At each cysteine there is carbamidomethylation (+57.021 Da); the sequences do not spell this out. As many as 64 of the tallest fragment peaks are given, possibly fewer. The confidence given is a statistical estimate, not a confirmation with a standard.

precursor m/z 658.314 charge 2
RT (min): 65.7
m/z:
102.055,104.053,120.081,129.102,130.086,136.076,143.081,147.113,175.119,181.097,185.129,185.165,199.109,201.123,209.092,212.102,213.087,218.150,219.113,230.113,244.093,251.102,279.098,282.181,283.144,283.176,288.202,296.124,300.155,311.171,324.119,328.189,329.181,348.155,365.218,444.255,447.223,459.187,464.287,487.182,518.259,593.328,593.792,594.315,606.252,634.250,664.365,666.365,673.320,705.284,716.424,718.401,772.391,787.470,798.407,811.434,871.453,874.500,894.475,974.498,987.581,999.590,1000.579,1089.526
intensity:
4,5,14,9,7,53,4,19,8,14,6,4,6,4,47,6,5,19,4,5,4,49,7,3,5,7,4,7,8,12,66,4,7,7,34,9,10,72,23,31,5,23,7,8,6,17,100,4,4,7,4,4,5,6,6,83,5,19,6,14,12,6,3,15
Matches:
#1 EPDYFAEVFAK: secure, 99%
Formula: C63H86N12O19; Calculated monoisotopic mass: 1314.6132 Da; Protein: Catalase-peroxidase (katG, P73911); Position in protein: 421-431; Precursor neutral mass: 1314.613 Da; Stretches of unproven order: none
Fragment ions: 102.055 -> a1 | 120.081 -> imm F | 129.102 -> y1-18 | 130.086 -> y1-17 | 136.076 -> imm Y | 147.113 -> y1 | 199.109 -> a2 | 201.123 -> y2-17 | 209.092 -> b2-18 | 213.087 -> PD internal | 218.150 -> y2 | 219.113 -> FA internal | 251.102 -> DY-28 internal | 279.098 -> DY internal | 300.155 -> AEV internal | 324.119 -> b3-18 | 348.155 -> FAE internal | 365.218 -> y3 | 447.223 -> FAEV internal | 464.287 -> y4 | 487.182 -> b4-18 | 593.328 -> y5 | 593.792 -> y10^2+ | 634.250 -> b5-18 | 664.365 -> y6 | 705.284 -> b6-18 | 811.434 -> y7 | 974.498 -> y8 | 1089.526 -> y9

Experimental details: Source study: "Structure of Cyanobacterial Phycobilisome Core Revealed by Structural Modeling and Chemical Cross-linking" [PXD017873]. Organism: Synechocystis sp. PCC 6803 substr. GT-S. The sample: treatment: BS3 chemical cross-linking. The digesting enzyme was trypsin. Run on Q Exactive HF.